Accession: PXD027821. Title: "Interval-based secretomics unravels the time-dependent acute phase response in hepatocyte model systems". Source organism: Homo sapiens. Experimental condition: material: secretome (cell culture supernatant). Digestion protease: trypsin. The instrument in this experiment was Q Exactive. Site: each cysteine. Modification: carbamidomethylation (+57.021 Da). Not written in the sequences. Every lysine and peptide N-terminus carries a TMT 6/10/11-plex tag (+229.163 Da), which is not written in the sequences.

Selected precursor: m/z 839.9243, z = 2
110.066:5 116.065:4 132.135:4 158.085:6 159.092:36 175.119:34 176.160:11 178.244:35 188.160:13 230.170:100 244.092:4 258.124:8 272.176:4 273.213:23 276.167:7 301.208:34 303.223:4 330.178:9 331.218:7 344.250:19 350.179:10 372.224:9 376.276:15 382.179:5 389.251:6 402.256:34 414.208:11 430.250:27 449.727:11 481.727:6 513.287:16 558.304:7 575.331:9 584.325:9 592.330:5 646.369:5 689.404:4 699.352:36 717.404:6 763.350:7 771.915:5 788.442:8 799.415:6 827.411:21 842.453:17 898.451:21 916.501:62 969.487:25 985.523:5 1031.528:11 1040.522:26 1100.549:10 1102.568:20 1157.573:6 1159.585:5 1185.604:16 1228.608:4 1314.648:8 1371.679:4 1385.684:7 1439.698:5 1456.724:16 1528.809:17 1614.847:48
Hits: {"AEM[Oxidation]ADQAAAWLTR": 0.99}
Share of listed intensity explained: 64%
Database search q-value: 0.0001
Taxon: Homo sapiens
Marked peaks: 159.09 -> imm W; 175.12 -> y1; 230.17 -> tag ion; 273.21 -> a1; 276.17 -> y2; 301.21 -> b1; 372.22 -> y3-17; 389.25 -> y3; 402.26 -> a2; 430.25 -> b2; 513.29 -> b3-64; 558.30 -> y4-17; 575.33 -> y4; 584.33 -> b4-64; 646.37 -> y5; 699.35 -> b5-64; 717.40 -> y6; 763.35 -> b5; 788.44 -> y7; 827.41 -> b6-64; 898.45 -> b7-64; 916.50 -> y8; 969.49 -> b8-64; 1031.53 -> y9; 1040.52 -> b9-64; 1102.57 -> y10; 1185.60 -> y11-64; 1314.65 -> y12-64; 1385.68 -> b11-18